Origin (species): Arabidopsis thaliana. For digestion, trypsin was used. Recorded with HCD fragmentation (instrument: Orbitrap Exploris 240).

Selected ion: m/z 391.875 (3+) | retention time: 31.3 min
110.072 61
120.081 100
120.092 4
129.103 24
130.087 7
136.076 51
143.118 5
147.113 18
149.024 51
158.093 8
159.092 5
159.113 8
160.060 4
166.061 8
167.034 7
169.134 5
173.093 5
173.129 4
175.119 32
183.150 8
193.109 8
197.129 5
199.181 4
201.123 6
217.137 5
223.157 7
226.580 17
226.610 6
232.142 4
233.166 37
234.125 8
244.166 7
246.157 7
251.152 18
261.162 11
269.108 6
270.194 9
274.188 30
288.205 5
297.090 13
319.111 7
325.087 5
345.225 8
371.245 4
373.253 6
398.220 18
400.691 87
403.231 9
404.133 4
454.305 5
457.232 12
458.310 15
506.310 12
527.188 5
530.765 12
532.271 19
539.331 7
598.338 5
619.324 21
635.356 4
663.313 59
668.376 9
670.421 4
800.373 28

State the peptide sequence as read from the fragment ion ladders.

The precursor sits at m/z 391.875 with charge 3+, so the neutral mass is 1172.603 Da.

The y-ion series, read from the C-terminus, with a start of 19.018 (water plus a proton):
y1 175.119: +156.101 = R
y2 274.188: +99.069 = V
y3 403.231: +129.043 = E
y4 532.271: +129.040 = E
y5 663.313: +131.042 = M
y6 800.373: +137.060 = H
What remains between the final y ion and the whole peptide (MH+)? 373.24 = a gap (residues unknown)

Reading, N- to C-terminus: [373.24 Da]HMEEVR (unresolved stretches are given as masses).

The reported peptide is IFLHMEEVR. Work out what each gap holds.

373.24: IFL, 373.237 by calculation
Its calculated mass is 1172.601 Da, and the precursor gives 1172.603.

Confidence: very high
Annotated peaks:
110.072 imm. H
120.081 imm. F
158.093 y1-NH3
175.119 y1
223.157 int LH-CO
233.166 a2
251.152 int LH
261.162 b2
269.108 int HM
274.188 y2
398.220 int FLH
400.691 y6++
403.231 y3
457.232 y7++
530.765 y8++
532.271 y4
663.313 y5
800.373 y6
Probably mixed in: RIPTAELFAR/3 at m/z 391.90, with y2 246.157, b2 270.194, y4 506.310, b5 539.331, y5 635.356, b6 668.376